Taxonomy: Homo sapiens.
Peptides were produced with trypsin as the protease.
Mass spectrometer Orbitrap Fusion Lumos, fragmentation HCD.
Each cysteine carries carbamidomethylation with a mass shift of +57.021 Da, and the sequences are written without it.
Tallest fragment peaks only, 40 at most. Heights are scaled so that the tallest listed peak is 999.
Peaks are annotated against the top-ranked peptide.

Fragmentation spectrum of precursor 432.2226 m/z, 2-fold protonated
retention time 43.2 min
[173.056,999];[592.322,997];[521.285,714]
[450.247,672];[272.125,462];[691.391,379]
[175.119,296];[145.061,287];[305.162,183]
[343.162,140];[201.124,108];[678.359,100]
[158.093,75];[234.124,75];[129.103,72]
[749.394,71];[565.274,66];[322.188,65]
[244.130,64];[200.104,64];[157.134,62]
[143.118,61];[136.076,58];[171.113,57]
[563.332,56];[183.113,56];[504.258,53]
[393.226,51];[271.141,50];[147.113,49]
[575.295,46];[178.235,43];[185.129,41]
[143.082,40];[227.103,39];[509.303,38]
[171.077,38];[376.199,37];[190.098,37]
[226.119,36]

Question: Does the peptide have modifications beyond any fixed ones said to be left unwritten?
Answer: Yes, it has carbamylation on the N-terminus.

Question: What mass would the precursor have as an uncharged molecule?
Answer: Computed: 862.431 Da. Method: (m/z − 1.00728) × 2.

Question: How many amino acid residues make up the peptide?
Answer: Residue count: 8.

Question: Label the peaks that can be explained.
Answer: 175.119 is y1, 322.188 is y2, 393.226 is y3, 450.247 is y4, 521.285 is y5, 592.322 is y6, 691.391 is y7, 173.056 is b1, 272.125 is b2, 343.162 is b3, 158.093 is y1-NH3, 305.162 is y2-NH3, 376.199 is y3-NH3, 504.258 is y5-NH3, 575.295 is y6-NH3, 145.061 is a1, 244.130 is a2, 143.082 is int AA, 143.118 is int VA-CO, 171.113 is int VA, 200.104 is int AAG, 271.141 is int AAGA

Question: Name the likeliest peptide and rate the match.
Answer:
  (+43.01)-EVAAGAFR: 90%